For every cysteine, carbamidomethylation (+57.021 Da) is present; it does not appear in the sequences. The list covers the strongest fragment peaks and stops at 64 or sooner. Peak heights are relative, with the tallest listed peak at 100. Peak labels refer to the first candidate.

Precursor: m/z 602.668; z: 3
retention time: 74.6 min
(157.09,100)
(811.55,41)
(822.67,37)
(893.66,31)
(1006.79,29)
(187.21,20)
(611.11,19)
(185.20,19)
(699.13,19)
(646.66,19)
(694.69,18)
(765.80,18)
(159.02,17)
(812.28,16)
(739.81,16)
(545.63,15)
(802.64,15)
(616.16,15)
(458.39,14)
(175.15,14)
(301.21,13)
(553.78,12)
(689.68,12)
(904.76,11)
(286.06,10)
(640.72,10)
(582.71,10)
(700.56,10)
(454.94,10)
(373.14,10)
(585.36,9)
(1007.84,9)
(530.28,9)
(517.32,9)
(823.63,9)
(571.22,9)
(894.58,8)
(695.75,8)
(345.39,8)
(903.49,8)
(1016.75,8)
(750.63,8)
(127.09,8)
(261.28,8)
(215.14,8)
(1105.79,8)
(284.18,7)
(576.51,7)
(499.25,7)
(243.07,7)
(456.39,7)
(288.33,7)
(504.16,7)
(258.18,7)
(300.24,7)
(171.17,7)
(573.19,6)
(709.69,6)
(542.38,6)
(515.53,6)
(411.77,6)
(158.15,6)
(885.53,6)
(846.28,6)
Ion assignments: 157.09 -> a2 or y1-H2O, 175.15 -> y1, 185.20 -> b2, 288.33 -> y2, 345.39 -> y3, 458.39 -> y4, 504.16 -> y10++, 515.53 -> b6, 553.78 -> y11++, 611.11 -> y12++, 646.66 -> y13++, 694.69 -> y6, 695.75 -> y6 13C, 739.81 -> y15++, 765.80 -> y7, 802.64 -> y17-H2O++, 811.55 -> y17++, 822.67 -> y8, 823.63 -> y8 13C, 893.66 -> y9, 894.58 -> y9 13C, 1006.79 -> y10, 1007.84 -> y10 13C, 1105.79 -> y11
Possible identities:
1) AIGSADADVLAGAHVLGIR	almost certain
Calculated mass: 1804.9795 Da; Bond coverage: 14 of 18; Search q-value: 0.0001

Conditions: Material from Methylorubrum extorquens PA1 was analysed. Experimental condition: strain: PA1; material: bacterial cells. Enzyme used for proteolysis: trypsin. Spectra were acquired by HCD fragmentation; the instrument was Orbitrap Fusion. MS2 resolution: low (0.5 m/z tolerance).